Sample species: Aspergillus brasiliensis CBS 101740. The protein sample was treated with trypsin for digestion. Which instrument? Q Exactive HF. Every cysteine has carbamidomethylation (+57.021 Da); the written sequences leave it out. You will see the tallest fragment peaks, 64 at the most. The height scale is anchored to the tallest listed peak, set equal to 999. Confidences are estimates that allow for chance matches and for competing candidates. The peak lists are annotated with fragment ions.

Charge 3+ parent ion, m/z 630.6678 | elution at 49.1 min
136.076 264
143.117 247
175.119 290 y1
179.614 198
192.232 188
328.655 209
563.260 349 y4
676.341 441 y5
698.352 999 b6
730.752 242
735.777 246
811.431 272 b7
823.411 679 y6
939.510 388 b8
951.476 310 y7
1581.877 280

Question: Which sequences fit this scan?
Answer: PREISDIKQFIEVCR (99%)

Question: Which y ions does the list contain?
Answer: y1, y4, y5, y6 and y7.